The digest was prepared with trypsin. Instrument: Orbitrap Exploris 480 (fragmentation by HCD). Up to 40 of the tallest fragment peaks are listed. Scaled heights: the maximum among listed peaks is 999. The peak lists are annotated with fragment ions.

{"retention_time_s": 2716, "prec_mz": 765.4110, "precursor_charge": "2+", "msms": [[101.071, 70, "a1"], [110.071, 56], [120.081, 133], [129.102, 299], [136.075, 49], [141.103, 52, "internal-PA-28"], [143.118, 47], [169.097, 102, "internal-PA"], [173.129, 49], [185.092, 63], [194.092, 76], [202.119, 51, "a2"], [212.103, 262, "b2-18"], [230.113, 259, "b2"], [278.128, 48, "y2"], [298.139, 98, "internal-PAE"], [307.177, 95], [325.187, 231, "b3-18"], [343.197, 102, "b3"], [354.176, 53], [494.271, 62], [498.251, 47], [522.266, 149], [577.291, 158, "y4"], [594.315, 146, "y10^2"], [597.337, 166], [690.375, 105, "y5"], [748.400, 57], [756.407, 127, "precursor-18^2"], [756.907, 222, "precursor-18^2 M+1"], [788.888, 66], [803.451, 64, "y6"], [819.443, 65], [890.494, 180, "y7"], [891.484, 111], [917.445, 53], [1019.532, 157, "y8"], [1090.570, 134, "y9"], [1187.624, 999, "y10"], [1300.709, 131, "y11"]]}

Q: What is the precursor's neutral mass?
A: Take the m/z, subtract 1.00728, multiply what remains by 2, and you get 1528.807 Da.

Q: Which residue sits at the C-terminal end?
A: Arginine (R).

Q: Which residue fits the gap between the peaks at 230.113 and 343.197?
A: That is a gap of 113.084, so it matches leucine or isoleucine (L/I) (residue mass 113.084).

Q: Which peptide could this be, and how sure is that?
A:
1) QTLPAESLIWICR (confidence 0.99)

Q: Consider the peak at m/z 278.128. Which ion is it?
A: m/z 278.128, ion y2, the last 2 residues (CR), charge 1+.

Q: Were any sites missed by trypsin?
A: The peptide contains none.